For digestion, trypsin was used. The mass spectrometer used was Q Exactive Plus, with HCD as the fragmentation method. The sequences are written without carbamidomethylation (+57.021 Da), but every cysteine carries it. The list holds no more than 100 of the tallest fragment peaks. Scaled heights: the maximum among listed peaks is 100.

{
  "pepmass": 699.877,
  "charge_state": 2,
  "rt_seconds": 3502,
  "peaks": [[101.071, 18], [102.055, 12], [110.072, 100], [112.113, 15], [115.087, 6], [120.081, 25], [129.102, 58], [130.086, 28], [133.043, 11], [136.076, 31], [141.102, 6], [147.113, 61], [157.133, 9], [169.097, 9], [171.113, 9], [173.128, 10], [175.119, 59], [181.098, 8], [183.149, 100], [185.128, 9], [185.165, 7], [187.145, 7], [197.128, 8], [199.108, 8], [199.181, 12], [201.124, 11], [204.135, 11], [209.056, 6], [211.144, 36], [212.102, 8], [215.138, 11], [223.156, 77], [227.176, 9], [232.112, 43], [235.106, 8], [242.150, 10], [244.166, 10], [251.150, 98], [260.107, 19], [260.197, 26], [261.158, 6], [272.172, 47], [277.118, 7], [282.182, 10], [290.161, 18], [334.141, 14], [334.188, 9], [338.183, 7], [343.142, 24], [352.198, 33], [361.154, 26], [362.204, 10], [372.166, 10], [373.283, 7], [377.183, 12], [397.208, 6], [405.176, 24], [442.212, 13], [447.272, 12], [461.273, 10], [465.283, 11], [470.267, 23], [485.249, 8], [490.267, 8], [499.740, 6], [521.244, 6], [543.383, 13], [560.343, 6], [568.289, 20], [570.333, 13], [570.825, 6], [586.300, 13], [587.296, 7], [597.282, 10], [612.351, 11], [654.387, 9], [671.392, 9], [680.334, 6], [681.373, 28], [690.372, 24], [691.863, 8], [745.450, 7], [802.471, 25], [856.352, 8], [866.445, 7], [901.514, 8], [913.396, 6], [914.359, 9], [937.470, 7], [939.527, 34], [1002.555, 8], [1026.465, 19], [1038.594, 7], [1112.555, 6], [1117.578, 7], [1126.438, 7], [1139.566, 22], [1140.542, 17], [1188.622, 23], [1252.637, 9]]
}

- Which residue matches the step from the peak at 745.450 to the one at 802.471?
  A residue mass of 57.021, that of glycine (G), matches the observed gap of 57.021.

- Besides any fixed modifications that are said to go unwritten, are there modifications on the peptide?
  Yep: deamidation on N8.

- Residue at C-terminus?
  K (lysine).

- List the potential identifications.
  - CVTVHGSN[+0.9840]GLLIK: very high, 98%

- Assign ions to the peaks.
  147.113 y1
260.197 y2
373.283 y3
543.383 y5
745.450 y7
802.471 y8
939.527 y9
470.267 y9 2+
1038.594 y10
570.333 y11 2+
260.107 b2
361.154 b3
597.282 b5
856.352 b8
913.396 b9
1026.465 b10
1139.566 b11
1252.637 b12
129.102 y1-H2O
130.086 y1-NH3
343.142 b3-H2O
442.212 b4-H2O
133.043 a1
232.112 a2
338.183 int TVH
110.072 H immonium

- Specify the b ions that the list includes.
  b2, b3, b5, b8, b9, b10, b11 and b12.